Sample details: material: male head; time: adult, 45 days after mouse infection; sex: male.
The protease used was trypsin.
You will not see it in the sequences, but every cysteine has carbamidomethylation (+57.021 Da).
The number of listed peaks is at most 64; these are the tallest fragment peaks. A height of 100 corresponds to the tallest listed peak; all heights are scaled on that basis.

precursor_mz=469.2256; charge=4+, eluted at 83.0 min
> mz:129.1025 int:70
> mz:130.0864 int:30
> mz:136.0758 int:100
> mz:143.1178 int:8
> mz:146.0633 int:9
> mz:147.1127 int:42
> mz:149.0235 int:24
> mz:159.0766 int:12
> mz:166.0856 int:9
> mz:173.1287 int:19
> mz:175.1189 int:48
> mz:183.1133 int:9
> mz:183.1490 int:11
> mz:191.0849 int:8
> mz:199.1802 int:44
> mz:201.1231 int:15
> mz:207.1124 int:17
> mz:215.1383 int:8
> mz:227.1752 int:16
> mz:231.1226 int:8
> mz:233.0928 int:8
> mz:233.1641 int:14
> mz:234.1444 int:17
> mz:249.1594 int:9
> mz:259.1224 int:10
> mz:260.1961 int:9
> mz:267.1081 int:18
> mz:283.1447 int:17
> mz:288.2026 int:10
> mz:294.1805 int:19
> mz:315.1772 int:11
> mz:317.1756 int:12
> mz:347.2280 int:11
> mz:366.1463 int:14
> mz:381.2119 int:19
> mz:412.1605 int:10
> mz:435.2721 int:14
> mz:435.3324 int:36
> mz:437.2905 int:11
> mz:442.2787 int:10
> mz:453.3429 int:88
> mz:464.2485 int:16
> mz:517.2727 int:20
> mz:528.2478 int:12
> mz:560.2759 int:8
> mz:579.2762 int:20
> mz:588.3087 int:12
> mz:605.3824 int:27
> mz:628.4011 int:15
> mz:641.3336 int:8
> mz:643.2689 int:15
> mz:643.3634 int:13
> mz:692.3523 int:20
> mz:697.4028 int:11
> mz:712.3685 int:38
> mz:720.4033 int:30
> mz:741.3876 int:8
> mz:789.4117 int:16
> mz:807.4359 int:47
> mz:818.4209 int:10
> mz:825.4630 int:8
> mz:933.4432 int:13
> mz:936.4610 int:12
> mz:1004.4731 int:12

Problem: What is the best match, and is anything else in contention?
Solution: LKHEYFN(deam)ANLDM(ox)SFK
Certainty: fairly confident
Could also be: none in contention

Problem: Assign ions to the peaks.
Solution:
129.1025  y1-H2O
130.0864  y1-NH3
136.0758  imm Y
147.1127  y1
294.1805  y2
381.2119  y3
464.2485  y4-CH4SO
528.2478  y4
579.2762  y5-CH4SO
643.2689  y5
818.4209  b6
933.4432  b7
1004.4731  b8

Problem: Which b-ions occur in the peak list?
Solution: b6, b7 and b8.

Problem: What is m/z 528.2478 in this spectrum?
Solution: The m/z 528.2478 peak is y4, meaning the last 4 residues (MSFK), charge 1+.

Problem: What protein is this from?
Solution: Voltage-dependent anion-selective channel,putative (G4M1U8), residues 115 to 129.